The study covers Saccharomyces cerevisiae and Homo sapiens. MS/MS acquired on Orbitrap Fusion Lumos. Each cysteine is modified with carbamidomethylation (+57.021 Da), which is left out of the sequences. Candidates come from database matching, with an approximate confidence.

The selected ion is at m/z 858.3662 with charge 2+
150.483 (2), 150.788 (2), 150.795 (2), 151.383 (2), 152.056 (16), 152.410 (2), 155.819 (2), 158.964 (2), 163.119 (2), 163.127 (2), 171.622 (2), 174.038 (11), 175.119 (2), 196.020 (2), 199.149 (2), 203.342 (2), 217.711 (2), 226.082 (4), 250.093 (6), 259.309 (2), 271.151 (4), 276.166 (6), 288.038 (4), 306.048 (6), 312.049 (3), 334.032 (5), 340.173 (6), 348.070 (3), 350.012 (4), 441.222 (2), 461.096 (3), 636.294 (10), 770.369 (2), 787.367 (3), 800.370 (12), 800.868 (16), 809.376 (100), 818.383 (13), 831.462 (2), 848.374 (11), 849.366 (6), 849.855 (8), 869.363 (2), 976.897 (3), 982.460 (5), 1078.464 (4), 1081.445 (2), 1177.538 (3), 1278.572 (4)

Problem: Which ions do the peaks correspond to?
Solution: y1 +R at 175.119, y2 +T at 276.166, y6 at 636.294, y8 +PD at 848.374, y10 +TE at 1078.464, y11 +V at 1177.538, y12 +T at 1278.572, b2 +RN at 271.151, b3-H3PO4 at 340.173, b4-H3PO4 at 441.222, b9-H3PO4 at 982.460, precursor-H3PO4++ at 809.376, precursor-H2O++ at 849.366, precursor-NH3++ at 849.855

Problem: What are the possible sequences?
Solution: RNS(ph)TVTEPDSSGETR
Probability: 98%

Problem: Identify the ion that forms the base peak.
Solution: m/z 809.376 is identified as precursor-H3PO4++, representing the whole peptide after loss of phosphoric acid.

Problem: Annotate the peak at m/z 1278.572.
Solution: The m/z 1278.572 peak is y12, meaning the last 12 residues (TVTEPDSSGETR), charge 1+.

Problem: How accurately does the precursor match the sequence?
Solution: That is an error of +1.1 ppm, since the calculated m/z is 858.3652.

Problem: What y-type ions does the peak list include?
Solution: y1, y2, y6, y8, y10, y11 and y12.